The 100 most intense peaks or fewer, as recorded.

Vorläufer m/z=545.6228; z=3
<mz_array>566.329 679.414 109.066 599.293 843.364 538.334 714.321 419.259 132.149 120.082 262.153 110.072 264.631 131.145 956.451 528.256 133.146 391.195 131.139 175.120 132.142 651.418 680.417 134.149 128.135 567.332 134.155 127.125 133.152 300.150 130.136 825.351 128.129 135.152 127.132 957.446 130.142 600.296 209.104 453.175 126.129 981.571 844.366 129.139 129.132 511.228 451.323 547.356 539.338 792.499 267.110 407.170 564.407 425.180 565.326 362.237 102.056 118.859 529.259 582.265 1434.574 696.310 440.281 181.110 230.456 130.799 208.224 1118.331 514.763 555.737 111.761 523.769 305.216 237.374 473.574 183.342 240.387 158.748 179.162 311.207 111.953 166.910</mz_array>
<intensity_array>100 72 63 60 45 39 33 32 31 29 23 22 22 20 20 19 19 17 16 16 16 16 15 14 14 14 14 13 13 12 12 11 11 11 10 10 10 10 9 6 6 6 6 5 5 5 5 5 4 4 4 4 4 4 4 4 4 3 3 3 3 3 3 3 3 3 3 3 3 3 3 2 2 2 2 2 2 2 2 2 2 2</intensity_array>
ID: [TMTpro]-GGFLIEDAHESR
Posterior probability: 99%
PTMs: a TMTpro tag on the N-terminus | Formula: C65[13C]7H112N18[15N]2O23 | Calculated mass: 1633.8385 Da | Precursor error: +4.9 ppm | Explained intensity: 87% | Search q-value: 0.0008 | Protein: Kin of IRRE-like protein 1 (Kirrel1, Q80W68) | Measured neutral mass: 1633.847 Da | Order not fixed by the main ion series: none
Ion assignments: 175.120 = y1 | 262.153 = y2 | 391.195 = y3 | 528.256 = y4 | 264.631 = y4 2+ | 599.293 = y5 | 300.150 = y5 2+ | 714.321 = y6 | 843.364 = y7 | 956.451 = y8 | 362.237 = b1 | 419.259 = b2 | 566.329 = b3 | 679.414 = b4 | 792.499 = b5 | 511.228 = y4-NH3 | 582.265 = y5-NH3 | 696.310 = y6-H2O | 825.351 = y7-H2O | 538.334 = a3 | 651.418 = a4 | 181.110 = AH-CO internal | 209.104 = AH internal | 267.110 = HE internal | 425.180 = AHES internal | 453.175 = EDAH internal | 102.056 = immonium E | 110.072 = immonium H | 120.082 = immonium F | 305.216 = cleaved tag | 126.129 = tag reporter | 127.125 = tag reporter | 127.132 = tag reporter | 128.129 = tag reporter | 128.135 = tag reporter | 129.132 = tag reporter | 129.139 = tag reporter | 130.136 = tag reporter | 130.142 = tag reporter | 131.139 = tag reporter | 131.145 = tag reporter | 132.142 = tag reporter | 132.149 = tag reporter | 133.146 = tag reporter | 133.152 = tag reporter | 134.149 = tag reporter | 134.155 = tag reporter | 135.152 = tag reporter | 529.259 = y4 M+1 | 539.338 = a3 M+1 | 567.332 = b3 M+1 | 600.296 = y5 M+1 | 680.417 = b4 M+1 | 844.366 = y7 M+1 | 957.446 = y8 M+1

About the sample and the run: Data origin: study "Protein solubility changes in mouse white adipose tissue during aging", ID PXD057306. In terms of species, the sample is from Mus musculus. Tissue fractions run on short SDS gels, in-gel trypsin digestion, 18-plex TMT labeling, pooling, basic pH reverse phase fractionation; nano C18 90 min gradient, Q Exactive HF data-dependent HCD MS/MS. Recorded for this sample: run type: fraction series; material: white adipose tissue; fraction: basic pH reverse phase fraction 26. The digesting enzyme was trypsin. The fragmentation method was HCD, and the measurements were made on Q Exactive HF.